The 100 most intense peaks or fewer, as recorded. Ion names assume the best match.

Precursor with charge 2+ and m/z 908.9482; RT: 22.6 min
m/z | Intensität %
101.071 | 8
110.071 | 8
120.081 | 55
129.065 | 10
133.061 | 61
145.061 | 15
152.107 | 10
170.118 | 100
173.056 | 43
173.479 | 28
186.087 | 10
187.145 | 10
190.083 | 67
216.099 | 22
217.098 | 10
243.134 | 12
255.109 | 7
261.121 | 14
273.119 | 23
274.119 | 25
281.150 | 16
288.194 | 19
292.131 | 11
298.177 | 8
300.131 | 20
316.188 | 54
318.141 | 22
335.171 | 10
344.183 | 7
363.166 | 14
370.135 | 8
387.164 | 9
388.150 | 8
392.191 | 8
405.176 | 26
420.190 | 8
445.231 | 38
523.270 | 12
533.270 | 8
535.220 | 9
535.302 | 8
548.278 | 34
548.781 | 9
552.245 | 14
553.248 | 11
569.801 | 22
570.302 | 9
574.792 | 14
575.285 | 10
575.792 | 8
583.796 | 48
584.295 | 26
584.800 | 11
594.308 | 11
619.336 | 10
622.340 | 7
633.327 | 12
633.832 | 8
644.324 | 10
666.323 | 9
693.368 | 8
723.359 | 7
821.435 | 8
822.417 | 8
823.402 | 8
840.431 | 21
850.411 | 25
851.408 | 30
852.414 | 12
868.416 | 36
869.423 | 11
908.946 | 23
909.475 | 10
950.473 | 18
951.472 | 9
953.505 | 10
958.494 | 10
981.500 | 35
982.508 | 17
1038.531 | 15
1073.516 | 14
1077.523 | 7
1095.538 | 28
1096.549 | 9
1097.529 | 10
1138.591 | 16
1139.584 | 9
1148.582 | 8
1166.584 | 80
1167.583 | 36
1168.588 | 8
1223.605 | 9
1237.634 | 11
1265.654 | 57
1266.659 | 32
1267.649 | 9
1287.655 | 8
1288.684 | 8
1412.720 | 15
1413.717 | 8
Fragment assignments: 133.061 is y1; 190.083 is y2; 261.121 is y3; 318.141 is y4; 405.176 is y5; 552.245 is y6; 316.188 is b2; 445.231 is b3; 644.324 is b5; 868.416 is b7; 981.500 is b8; 1038.531 is b9; 1095.538 is b10; 548.278 is b10 2+; 1166.584 is b11; 583.796 is b11 2+; 1265.654 is b12; 633.327 is b12 2+; 1412.720 is b13; 173.056 is y2-NH3; 300.131 is y4-H2O; 387.164 is y5-H2O; 388.150 is y5-NH3; 535.220 is y6-NH3; 298.177 is b2-H2O; 850.411 is b7-H2O; 1077.523 is b10-H2O; 1148.582 is b11-H2O; 574.792 is b11-H2O 2+; 575.285 is b11-NH3 2+; 288.194 is a2; 953.505 is a8; 1138.591 is a11; 908.946 is prec 2+; 129.065 is int(GA); 145.061 is int(SG); 186.087 is int(GGA); 216.099 is int(SGA); 273.119 is int(SGAG); 274.119 is int(FSG-H2O); 292.131 is int(FSG); 344.183 is int(K[hydroxyisobutyryl]E); 363.166 is int(FSGA); 101.071 is immonium Q; 110.071 is immonium H; 120.081 is immonium F; 548.781 is b10 2+ isotope; 553.248 is y6 isotope; 575.792 is b11-NH3 2+ isotope; 584.295 is b11 2+ isotope; 584.800 is b11 2+ 2nd isotope; 633.832 is b12 2+ isotope; 869.423 is b7 isotope; 982.508 is b8 isotope; 1096.549 is b10 isotope; 1139.584 is a11 isotope; 1167.583 is b11 isotope; 1168.588 is b11 2nd isotope; 1266.659 is b12 isotope; 1413.717 is b13 isotope
Top hit: TK[hydroxyisobutyryl]EQASHLGGAVFSGAGN
Assignment confidence: 0.90
Close rivals: none in contention
Modifications: hydroxyisobutyrylation on K2
Error: +3.7 ppm
Share of listed intensity explained: 71%
Cleavages seen: 14 of 17
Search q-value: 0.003
Organism: Mus musculus
Neutral mass: 1815.882 Da
Specificity: one end was not made by the enzyme
Order not shown by the fragments: T1-K2, Q4-A5, S6-H7

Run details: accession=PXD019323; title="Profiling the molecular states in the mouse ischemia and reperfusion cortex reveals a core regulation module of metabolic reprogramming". The sample was sourced from Mus musculus. Digestion was done with trypsin. Precursors were fragmented using HCD; instrument: Q Exactive Plus.